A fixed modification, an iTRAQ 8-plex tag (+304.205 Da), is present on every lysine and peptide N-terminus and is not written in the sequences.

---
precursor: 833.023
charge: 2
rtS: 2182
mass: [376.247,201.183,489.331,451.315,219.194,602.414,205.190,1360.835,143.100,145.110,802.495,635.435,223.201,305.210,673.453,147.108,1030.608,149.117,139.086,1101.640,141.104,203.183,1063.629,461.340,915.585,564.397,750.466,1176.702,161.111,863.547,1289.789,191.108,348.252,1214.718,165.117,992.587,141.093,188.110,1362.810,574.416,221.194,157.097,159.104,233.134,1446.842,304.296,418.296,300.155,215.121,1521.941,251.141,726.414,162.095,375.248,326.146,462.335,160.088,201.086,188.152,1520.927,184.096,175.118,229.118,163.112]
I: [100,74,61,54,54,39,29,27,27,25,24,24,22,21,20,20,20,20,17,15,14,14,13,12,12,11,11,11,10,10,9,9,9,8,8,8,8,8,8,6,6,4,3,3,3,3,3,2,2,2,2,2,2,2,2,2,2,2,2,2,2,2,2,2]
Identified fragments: 451.315 y1 +K | 564.397 y2 +L | 635.435 y3 +A | 750.466 y4 +D | 863.547 y5 +L | 992.587 y6 +E | 1063.629 y7 +A | 1176.702 y8 +L | 1289.789 y9 +L | 376.247 b1 +A | 489.331 b2 +L | 602.414 b3 +L | 673.453 b4 +A | 802.495 b5 +E | 915.585 b6 +L | 1030.608 b7 +D | 1101.640 b8 +A | 1214.718 b9 +L | 348.252 a1 | 461.340 a2 | 574.416 a3 | 201.086 internal-AE | 229.118 internal-LD | 300.155 internal-LDA | 305.210 cleaved tag
Candidates:
- ALLAELDALK	very strong, 99%
PTMs: only the fixed ones; Calculated mass: 1664.0334 Da; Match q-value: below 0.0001; Protein match: Neuronal intermediate filament family member 2 (A0A3Q1G6P4); Taxon: Acanthochromis polyacanthus; Precursor neutral mass: 1664.031 Da; Stretches of unproven order: none

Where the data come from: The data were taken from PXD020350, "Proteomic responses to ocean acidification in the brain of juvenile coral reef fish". The specimen is from Acanthochromis polyacanthus. Recorded for this sample: material: whole brain; time: juvenile, 5 weeks old; extract: protein, tryptic peptides, SCX fractionated; mixed channels: control and elevated CO2 (short-term, long-term, inter-generational) for sensitive and tolerant parental phenotypes. Digestion was done with trypsin. The measurements were made on Q Exactive HF.